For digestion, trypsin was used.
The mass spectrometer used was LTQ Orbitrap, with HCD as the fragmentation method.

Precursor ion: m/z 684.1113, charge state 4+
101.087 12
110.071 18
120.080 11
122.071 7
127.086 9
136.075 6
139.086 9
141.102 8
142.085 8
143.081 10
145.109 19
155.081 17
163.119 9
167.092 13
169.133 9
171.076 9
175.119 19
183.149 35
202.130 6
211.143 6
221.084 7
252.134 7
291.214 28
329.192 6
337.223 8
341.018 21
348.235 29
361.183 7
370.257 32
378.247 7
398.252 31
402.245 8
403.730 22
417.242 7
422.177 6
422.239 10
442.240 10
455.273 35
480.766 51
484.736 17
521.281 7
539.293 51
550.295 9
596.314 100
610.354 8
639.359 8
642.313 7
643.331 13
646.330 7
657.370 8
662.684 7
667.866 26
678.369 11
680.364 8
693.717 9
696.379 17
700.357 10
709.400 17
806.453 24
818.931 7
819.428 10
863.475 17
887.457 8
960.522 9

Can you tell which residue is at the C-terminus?
It is arginine (R).

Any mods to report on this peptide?
Yes. Modification list: an iTRAQ 4-plex tag on the N-terminus, an iTRAQ 4-plex tag on K11 and oxidation on P24.

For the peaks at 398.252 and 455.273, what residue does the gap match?
The distance between the peaks is 57.021, which fits the residue mass of glycine (G), 57.021.

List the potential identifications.
1) (+144.10)-GPVGPSGPPGK(+144.10)DGTSGHPGPIGPP(+15.99)GPR 0.85

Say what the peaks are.
y(1) = 175.119, y(3) = 329.192, y(4) = 442.240, y(5) = 539.293, y(6) = 596.314, y(7) = 709.400, y(8) = 806.453, y(8)++ = 403.730, y(9) = 863.475, y(10) = 960.522, y(10)++ = 480.766, y(15)++ = 700.357, b(1) = 202.130, b(3) = 398.252, b(4) = 455.273, b(6) = 639.359, b(7) = 696.379, b(11)++ = 610.354, b(12)++ = 667.866, b(16)++ = 818.931, b(17)++ = 887.457, b(19)+++ = 643.331, b(7)-H2O = 678.369, a(3) = 370.257, int(GP-CO) = 127.086, int(P(+15.99)G-CO) = 143.081, int(GP) = 155.081, int(P(+15.99)G) = 171.076, int(PI-CO) = 183.149, int(PI) = 211.143, int(GPP) = 252.134, int(PGPIG) = 422.239, H immonium = 110.071, intact tag = 145.109, b(16)++ isotope = 819.428

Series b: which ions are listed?
b1, b3, b4, b6, b7, b11, b12, b16, b17 and b19.